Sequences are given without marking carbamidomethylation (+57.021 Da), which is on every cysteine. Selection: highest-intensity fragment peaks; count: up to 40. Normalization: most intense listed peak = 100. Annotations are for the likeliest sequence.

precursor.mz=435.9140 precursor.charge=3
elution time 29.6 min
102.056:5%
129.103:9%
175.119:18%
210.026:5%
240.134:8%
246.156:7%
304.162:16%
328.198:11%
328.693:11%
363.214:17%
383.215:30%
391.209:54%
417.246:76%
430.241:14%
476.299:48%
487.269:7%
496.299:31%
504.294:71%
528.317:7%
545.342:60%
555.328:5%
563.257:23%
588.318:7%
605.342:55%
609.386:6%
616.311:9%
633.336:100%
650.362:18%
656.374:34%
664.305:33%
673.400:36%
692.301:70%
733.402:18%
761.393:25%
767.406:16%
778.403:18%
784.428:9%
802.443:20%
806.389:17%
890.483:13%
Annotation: 175.119: y(1); 304.162: y(2); 417.246: y(3); 545.342: y(4); 673.400: y(5); 802.443: y(6); 391.209: b(3); 504.294: b(4); 633.336: b(5); 761.393: b(6); 528.317: y(4)-NH3; 656.374: y(5)-NH3; 328.198: y(5)-H2O^2; 328.693: y(5)-NH3^2; 784.428: y(6)-H2O; 487.269: b(4)-NH3; 616.311: b(5)-NH3; 363.214: a(3); 476.299: a(4); 605.342: a(5); 733.402: a(6); 430.241: precursor-NH3^3; 102.056: immonium E
Proposed peptide: RAYLEQKLER
Reliability: 0.99
Molecular formula: C57H96N18O17
Calculated mass: 1304.7201 Da
Error: +0.1 ppm
Bond coverage: 7 of 9
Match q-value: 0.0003
From protein: Betaine lipid synthase (BTA1, Q6DN05)
Position in protein: 234-243
Organism: Chlamydomonas reinhardtii
Precursor neutral mass: 1304.720 Da

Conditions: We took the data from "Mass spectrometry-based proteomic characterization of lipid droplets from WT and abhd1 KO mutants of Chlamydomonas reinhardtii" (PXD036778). In terms of species, the sample is from Chlamydomonas reinhardtii. Lipid droplets isolated by sucrose gradient flotation from French-press lysed N-starved cells, detergent and salt washed, trypsin digested, nanoLC-MS/MS on Q Exactive HF, label-free. Sample conditions: material: isolated lipid droplets; treatment: nitrogen starvation; genotype: abhd1-2 knockout. The enzyme used for digestion was trypsin. Data were collected on Q Exactive HF.